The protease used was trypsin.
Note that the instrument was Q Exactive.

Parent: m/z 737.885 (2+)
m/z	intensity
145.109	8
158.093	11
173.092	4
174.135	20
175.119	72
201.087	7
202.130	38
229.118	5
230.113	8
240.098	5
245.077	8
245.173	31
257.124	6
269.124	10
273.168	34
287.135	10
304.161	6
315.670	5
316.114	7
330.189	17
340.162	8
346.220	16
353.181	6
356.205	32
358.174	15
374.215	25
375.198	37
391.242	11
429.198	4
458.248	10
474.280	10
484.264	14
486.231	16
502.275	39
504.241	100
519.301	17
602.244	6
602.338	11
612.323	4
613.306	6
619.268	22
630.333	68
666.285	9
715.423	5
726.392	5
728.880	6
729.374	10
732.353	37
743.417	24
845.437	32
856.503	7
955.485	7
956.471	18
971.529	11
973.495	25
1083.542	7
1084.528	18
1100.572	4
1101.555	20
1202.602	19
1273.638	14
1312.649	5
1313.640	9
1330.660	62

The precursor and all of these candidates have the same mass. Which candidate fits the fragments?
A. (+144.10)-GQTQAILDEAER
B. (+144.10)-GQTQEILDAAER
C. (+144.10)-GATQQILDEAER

Candidate C: (+144.10)-GATQQILDEAER. Tally of matched b and y ions: 15 for A, 7 for B and 20 for C.

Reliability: 0.99
Assignments:
145.109 → tag ion
158.093 → y1-NH3
173.092 → internal AT
174.135 → a1
175.119 → y1
201.087 → internal EA
202.130 → b1
229.118 → internal LD
230.113 → internal TQ
245.077 → internal DE
245.173 → a2
257.124 → internal QQ
273.168 → b2
287.135 → y2-NH3
304.161 → y2
316.114 → internal DEA
346.220 → a3
356.205 → b3-H2O
358.174 → y3-NH3
374.215 → b3
375.198 → y3
429.198 → internal LDEA
474.280 → a4
484.264 → b4-H2O
486.231 → y4-H2O
502.275 → b4
504.241 → y4
602.244 → y5-NH3
602.338 → a5
612.323 → b5-H2O
613.306 → b5-NH3
619.268 → y5
630.333 → b5
715.423 → a6
726.392 → b6-NH3
728.880 → precursor-H2O++
729.374 → precursor-NH3++
732.353 → y6
743.417 → b6
845.437 → y7
856.503 → b7
955.485 → y8-H2O
956.471 → y8-NH3
971.529 → b8
973.495 → y8
1083.542 → b9-NH3
1084.528 → y9-NH3
1100.572 → b9
1101.555 → y9
1202.602 → y10
1273.638 → y11